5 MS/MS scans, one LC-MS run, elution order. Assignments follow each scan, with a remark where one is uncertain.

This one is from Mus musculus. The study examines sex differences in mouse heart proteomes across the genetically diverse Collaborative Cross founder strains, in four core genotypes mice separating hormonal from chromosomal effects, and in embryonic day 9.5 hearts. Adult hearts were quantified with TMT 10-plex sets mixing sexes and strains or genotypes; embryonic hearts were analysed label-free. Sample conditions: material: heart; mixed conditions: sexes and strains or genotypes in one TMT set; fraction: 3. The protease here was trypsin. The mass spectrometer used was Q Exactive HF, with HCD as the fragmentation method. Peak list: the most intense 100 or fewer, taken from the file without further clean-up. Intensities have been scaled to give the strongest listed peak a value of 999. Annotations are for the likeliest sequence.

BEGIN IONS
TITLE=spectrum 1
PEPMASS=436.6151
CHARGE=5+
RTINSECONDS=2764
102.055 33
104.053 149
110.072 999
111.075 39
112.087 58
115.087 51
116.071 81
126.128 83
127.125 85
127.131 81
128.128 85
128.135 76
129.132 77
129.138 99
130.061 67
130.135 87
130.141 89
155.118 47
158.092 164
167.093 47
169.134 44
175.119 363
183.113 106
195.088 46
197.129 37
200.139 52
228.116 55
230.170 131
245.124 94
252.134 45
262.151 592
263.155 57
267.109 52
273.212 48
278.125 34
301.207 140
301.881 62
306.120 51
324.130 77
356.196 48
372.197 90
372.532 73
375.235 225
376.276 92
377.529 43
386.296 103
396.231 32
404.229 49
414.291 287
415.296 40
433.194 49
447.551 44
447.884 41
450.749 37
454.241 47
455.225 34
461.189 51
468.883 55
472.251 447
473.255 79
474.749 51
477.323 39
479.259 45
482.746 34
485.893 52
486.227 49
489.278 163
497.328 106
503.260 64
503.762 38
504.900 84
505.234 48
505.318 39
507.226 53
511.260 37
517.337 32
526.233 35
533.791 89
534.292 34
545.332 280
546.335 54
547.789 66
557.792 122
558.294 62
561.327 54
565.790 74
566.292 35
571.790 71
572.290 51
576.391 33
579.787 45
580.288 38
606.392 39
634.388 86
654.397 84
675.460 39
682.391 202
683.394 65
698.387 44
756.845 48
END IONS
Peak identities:
y1 +R	175.12
y2 +S	262.15
y3 +L	375.24
y4 +N	489.28
b1 +(tmt)-A	301.21
b2 +I	414.29
b3 +M	545.33
b4 +H	682.39
b6(2+) +HE	474.75
b7(2+) +G	503.26
b8(2+) +H	571.79
b10(3+) +M(ox)D	468.88
b11(3+) +D	507.23
b12(3+) +G	526.23
y1-17	158.09
y2-17	245.12
y4-17	472.25
a1	273.21
a2	386.30
a3	517.34
a4	654.40
int(GH-28)	167.09
int(GH)	195.09
int(HE)	267.11
int(HEG-18)	306.12
int(HEG)	324.13
int(HHEG)	461.19
immonium E	102.06
immonium M	104.05
immonium H	110.07
immonium R-17	112.09
cleaved tag	230.17
reporter	126.13
reporter	127.13
reporter	127.13
reporter	128.13
reporter	128.14
reporter	129.13
reporter	129.14
reporter	130.14
reporter	130.14
immonium H 13C	111.08
y2 13C	263.16
b2 13C	415.30
y4-17 13C	473.26
b7(2+) 13C	503.76
b3 13C	546.34
b8(2+) 13C	572.29
b4 13C	683.39
Leading candidate: (tmt)-AIMHHEGHM(ox)DDGLNLSR picked at isotope +1, 0.99
PTMs: a TMT 6/10/11-plex tag on the N-terminus and oxidation on M9; Theoretical neutral mass: 2177.0309 Da; Observed mass: 2178.039 Da (M+1 peak)

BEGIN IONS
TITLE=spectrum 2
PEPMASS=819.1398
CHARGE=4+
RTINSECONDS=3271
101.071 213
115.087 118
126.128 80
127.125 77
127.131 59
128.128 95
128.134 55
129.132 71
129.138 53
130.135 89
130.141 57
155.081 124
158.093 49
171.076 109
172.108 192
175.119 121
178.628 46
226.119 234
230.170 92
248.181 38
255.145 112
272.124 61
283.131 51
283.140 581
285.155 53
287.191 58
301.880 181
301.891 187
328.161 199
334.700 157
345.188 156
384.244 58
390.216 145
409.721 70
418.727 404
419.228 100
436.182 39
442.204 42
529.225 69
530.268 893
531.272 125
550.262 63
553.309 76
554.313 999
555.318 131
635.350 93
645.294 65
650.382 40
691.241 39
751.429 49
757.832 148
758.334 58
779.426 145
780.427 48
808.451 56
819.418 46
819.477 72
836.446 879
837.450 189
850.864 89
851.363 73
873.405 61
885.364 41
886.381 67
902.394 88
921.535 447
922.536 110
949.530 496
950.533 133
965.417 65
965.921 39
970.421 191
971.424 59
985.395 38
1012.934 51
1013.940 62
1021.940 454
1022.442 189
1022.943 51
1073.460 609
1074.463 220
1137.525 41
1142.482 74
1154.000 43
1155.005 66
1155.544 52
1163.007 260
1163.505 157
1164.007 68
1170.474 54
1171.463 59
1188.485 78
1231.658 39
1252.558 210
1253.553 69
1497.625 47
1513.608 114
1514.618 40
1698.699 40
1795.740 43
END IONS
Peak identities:
y1 +R	175.12
y3 +P(ox)G	345.19
y5 +GQ	530.27
y6 +D	645.29
y9 +P(ox)GS	902.39
y11 +GN	1073.46
y12 +D	1188.49
y15(2+) +P(ox)GR	757.83
y17(2+) +GE	850.86
y18(2+) +A	886.38
y20(2+) +GT	965.42
y21(2+) +P(ox)	1021.94
y24(2+) +PGQ	1163.01
b1 +(tmt)-G	287.19
b2 +P	384.24
b4 +P(ox)G	554.31
b6 +PQ	779.43
b7 +G	836.45
b8 +L	949.53
b11 +PGQ	1231.66
y1-17	158.09
y3-17	328.16
y9-17	885.36
y12-18	1170.47
y12-17	1171.46
y15-17	1497.63
y21-18(2+)	1012.93
y24-18(2+)	1154.00
a6	751.43
a7	808.45
a8	921.54
int(GP)	155.08
int(P(ox)G)	171.08
int(PQ)	226.12
int(P(ox)GT)	272.12
int(GPQ)	283.14
int(P(ox)GRD)	442.20
int(P(ox)GTAGE)	529.23
int(PP(ox)GPQG)	550.26
immonium Q	101.07
cleaved tag	230.17
reporter	126.13
reporter	127.13
reporter	127.13
reporter	128.13
reporter	128.13
reporter	129.13
reporter	129.14
reporter	130.14
reporter	130.14
y5 13C	531.27
b4 13C	555.32
y15(2+) 13C	758.33
b6 13C	780.43
b7 13C	837.45
y17(2+) 13C	851.36
a8 13C	922.54
b8 13C	950.53
y20(2+) 13C	965.92
y21(2+) 13C	1022.44
y21(2+) 13C2	1022.94
y11 13C	1074.46
y24(2+) 13C	1163.51
y24(2+) 13C2	1164.01
Leading candidate: (tmt)-GPP(ox)GPQGLPGQP(ox)GTAGEP(ox)GRDGNP(ox)GSDGQP(ox)GR, 0.70
Observed mass: 3272.530 Da

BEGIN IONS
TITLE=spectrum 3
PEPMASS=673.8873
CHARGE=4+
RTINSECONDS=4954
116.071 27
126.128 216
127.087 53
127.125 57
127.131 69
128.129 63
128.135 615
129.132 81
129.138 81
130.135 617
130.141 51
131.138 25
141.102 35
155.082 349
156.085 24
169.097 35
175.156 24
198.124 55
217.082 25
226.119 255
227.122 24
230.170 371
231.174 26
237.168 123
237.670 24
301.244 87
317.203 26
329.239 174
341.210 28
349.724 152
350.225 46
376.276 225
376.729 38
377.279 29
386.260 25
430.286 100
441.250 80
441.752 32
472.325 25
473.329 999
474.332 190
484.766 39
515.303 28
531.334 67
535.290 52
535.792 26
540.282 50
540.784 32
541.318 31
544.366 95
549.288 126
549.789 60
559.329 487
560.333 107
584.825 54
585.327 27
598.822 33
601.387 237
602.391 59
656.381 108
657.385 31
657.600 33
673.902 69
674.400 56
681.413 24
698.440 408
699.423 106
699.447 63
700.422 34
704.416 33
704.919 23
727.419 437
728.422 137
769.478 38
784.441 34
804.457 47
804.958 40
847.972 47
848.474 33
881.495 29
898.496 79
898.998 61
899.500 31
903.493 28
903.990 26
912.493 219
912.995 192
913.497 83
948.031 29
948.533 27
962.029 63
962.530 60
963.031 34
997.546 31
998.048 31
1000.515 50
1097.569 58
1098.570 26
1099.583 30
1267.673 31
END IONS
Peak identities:
y1 +K(tmt)	376.28
y2 +P	473.33
y2(2+)	237.17
y3 +A	544.37
y4 +G	601.39
y5 +P	698.44
y5(2+)	349.72
y6 +A	769.48
b1 +(tmt)-V	329.24
b2 +T	430.29
b3 +E	559.33
b4 +P	656.38
b5 +A	727.42
b9(2+)	704.42
b11(2+) +AE	804.46
b12(2+) +S	847.97
b13(2+) +E	912.49
b14(2+) +V	962.03
b15(2+) +A	997.55
y5-17	681.41
y5-17(2+)	341.21
y6-17(2+)	376.73
y10-17(2+)	598.82
y11-17	1267.67
b3-18	541.32
b13-18(2+)	903.49
a1	301.24
a3	531.33
a5	699.42
int(PG-28)	127.09
int(PA-28)	141.10
int(PG)	155.08
int(PA)	169.10
int(ES)	217.08
int(APG)	226.12
int(PEK(tmt)AE)	784.44
int(PPEK(tmt)AE)	881.50
cleaved tag	230.17
reporter	126.13
reporter	127.13
reporter	127.13
reporter	128.13
reporter	128.14
reporter	129.13
reporter	129.14
reporter	130.14
reporter	130.14
reporter	131.14
int(PG) 13C	156.09
int(APG) 13C	227.12
cleaved tag 13C	231.17
y2(2+) 13C	237.67
y5(2+) 13C	350.23
y1 13C	377.28
y2 13C	474.33
b3 13C	560.33
y4 13C	602.39
b4 13C	657.39
y5 13C	699.45
a5 13C	700.42
b9(2+) 13C	704.92
b5 13C	728.42
b11(2+) 13C	804.96
b12(2+) 13C	848.47
b13-18(2+) 13C	903.99
b13(2+) 13C	913.00
b13(2+) 13C2	913.50
b14(2+) 13C	962.53
b14(2+) 13C2	963.03
b15(2+) 13C	998.05
Leading candidate: (tmt)-VTEPAPPEK(tmt)AESEVAPGAPK(tmt) picked at isotope +1, 0.99
PTMs: a TMT 6/10/11-plex tag on the N-terminus, a TMT 6/10/11-plex tag on K9 and a TMT 6/10/11-plex tag on K20; Theoretical neutral mass: 2690.5099 Da; Observed mass: 2691.520 Da (M+1 peak)

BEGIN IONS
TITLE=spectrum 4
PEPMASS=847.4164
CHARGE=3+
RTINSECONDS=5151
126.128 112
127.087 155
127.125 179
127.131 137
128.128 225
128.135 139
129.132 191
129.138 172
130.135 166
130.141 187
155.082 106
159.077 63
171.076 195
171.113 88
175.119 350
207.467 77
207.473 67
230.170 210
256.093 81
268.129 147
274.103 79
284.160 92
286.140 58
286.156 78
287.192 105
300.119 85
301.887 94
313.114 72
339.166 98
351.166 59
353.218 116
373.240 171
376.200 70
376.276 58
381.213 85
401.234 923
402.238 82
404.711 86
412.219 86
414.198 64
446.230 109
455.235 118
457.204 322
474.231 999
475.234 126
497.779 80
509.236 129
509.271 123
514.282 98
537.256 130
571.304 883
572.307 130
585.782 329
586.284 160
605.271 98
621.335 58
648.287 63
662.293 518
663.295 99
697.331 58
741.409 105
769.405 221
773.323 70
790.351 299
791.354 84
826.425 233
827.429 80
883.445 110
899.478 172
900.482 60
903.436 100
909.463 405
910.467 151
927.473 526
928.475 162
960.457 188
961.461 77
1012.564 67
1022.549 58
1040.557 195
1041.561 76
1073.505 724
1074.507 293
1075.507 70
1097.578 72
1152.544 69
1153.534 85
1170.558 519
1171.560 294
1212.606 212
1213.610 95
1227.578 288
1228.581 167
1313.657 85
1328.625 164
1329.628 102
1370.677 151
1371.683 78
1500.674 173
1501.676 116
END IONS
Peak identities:
y1 +R	175.12
y4 +P(ox)GE	474.23
y5 +M	605.27
y6 +G	662.29
y7 +Q	790.35
y8 +L	903.44
y9 +G	960.46
y10 +P(ox)	1073.51
y10(2+)	537.26
y11 +P	1170.56
y11(2+)	585.78
y12 +G	1227.58
y13 +T	1328.63
y15 +GD	1500.67
b1 +(tmt)-G	287.19
b2 +N	401.23
b3 +P(ox)	514.28
b4 +G	571.30
b6 +PT	769.41
b7 +G	826.43
b8 +T	927.47
b9 +I	1040.56
b10 +G	1097.58
b11 +D	1212.61
b12 +T	1313.66
b13 +G	1370.68
y4-17	457.20
y7-17	773.32
y11-18	1152.54
y11-17	1153.53
b8-18	909.46
b9-18	1022.55
a2	373.24
a6	741.41
a8	899.48
a9	1012.56
int(GP-28)	127.09
int(GP)	155.08
int(TG)	159.08
int(P(ox)G)	171.08
int(IG)	171.11
int(GDT-18)	256.09
int(P(ox)GP)	268.13
int(GDT)	274.10
int(P(ox)GL)	284.16
int(IGD)	286.14
int(P(ox)GE)	300.12
int(PP(ox)GL)	381.21
int(P(ox)GLQ)	412.22
int(PP(ox)GLQ)	509.27
cleaved tag	230.17
reporter	126.13
reporter	127.13
reporter	127.13
reporter	128.13
reporter	128.14
reporter	129.13
reporter	129.14
reporter	130.14
reporter	130.14
b2 13C	402.24
y4 13C	475.23
b4 13C	572.31
y11(2+) 13C	586.28
y6 13C	663.30
y7 13C	791.35
b7 13C	827.43
a8 13C	900.48
b8-18 13C	910.47
b8 13C	928.48
y9 13C	961.46
b9 13C	1041.56
y10 13C	1074.51
y10 13C2	1075.51
y11 13C	1171.56
b11 13C	1213.61
y12 13C	1228.58
y13 13C	1329.63
b13 13C	1371.68
y15 13C	1501.68
Leading candidate: (tmt)-GNP(ox)GPTGTIGDTGPP(ox)GLQGMP(ox)GER, 0.90
PTMs: a TMT 6/10/11-plex tag on the N-terminus, oxidation on P3, oxidation on P15 and oxidation on P21; Theoretical neutral mass: 2539.2176 Da; Error: +3.9 ppm; Observed mass: 2539.227 Da

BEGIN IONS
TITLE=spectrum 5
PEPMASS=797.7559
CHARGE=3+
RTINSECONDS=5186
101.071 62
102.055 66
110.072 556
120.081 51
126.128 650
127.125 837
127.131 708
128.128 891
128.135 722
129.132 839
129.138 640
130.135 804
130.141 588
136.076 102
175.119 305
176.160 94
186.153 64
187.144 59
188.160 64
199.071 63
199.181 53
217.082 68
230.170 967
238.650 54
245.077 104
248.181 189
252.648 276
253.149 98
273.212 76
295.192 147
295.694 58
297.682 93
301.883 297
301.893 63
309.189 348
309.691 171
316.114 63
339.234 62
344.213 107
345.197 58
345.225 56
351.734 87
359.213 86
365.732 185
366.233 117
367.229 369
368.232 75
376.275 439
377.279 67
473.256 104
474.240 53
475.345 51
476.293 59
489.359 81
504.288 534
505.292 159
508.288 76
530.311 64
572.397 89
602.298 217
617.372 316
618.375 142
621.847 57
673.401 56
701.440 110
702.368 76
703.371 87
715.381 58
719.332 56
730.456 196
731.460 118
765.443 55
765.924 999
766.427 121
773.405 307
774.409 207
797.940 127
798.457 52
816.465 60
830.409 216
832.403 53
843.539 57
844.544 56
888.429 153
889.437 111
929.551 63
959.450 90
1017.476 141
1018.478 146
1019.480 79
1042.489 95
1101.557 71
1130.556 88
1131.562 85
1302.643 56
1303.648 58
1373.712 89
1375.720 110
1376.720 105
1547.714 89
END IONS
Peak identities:
y1 +R	175.12
y3 +AV	345.23
y4 +Y	508.29
y6 +GH	702.37
y7 +A	773.41
y8 +D	888.43
y9 +E	1017.48
y10 +L	1130.56
y12 +AT	1302.64
y15(2+) +IN(deam)E	830.41
b1 +(tmt)-H	367.23
b2 +H	504.29
b2(2+)	252.65
b3 +L	617.37
b3(2+)	309.19
b4 +I	730.46
b4(2+)	365.73
b5 +I	843.54
a1	339.23
a2	476.29
int(N(deam)EA)	316.11
immonium E	102.06
immonium H	110.07
immonium Y	136.08
cleaved tag	230.17
reporter	126.13
reporter	127.13
reporter	127.13
reporter	128.13
reporter	128.14
reporter	129.13
reporter	129.14
reporter	130.14
reporter	130.14
b2(2+) 13C	253.15
b3(2+) 13C	309.69
b4(2+) 13C	366.23
b1 13C	368.23
b2 13C	505.29
b3 13C	618.38
y6 13C	703.37
b4 13C	731.46
y7 13C	774.41
b5 13C	844.54
y8 13C	889.44
y9 13C	1018.48
y9 13C2	1019.48
y10 13C	1131.56
y12 13C	1303.65
Leading candidate: (tmt)-HHLIIN(deam)EATLEDAGHYAVR picked at isotope +2, 0.90
PTMs: a TMT 6/10/11-plex tag on the N-terminus and deamidation on N6; Theoretical neutral mass: 2388.2389 Da; Observed mass: 2390.246 Da (M+2 peak)